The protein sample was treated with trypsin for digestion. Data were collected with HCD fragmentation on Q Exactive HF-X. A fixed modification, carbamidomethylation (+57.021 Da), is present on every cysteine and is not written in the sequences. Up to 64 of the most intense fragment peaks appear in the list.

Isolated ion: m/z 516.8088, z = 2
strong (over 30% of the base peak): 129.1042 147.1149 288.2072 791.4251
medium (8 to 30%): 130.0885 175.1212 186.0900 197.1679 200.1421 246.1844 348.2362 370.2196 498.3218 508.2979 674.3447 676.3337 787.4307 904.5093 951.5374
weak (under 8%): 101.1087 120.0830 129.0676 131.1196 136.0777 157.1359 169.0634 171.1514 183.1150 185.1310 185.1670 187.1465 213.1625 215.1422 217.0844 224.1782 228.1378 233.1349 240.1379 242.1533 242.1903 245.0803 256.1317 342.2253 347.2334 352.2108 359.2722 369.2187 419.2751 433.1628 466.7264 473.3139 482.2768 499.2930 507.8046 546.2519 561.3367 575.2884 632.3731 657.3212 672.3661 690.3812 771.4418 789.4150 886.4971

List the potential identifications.
KLTESDIVK
Probability: 99%

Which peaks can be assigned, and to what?
129.1042 is y(1)-H2O; 791.4251 is y(7); 147.1149 is y(1); 904.5093 is y(8); 130.0885 is y(1)-NH3; 508.2979 is p-NH3^2; 674.3447 is b(6); 787.4307 is b(7); 246.1844 is y(2); 886.4971 is b(8); 507.8046 is p-H2O^2; 242.1903 is b(2); 359.2722 is y(3); 561.3367 is y(5); 672.3661 is y(6)-H2O; 690.3812 is y(6); 101.1087 is a(1); 433.1628 is int. TESD; 657.3212 is b(6)-NH3; 224.1782 is b(2)-H2O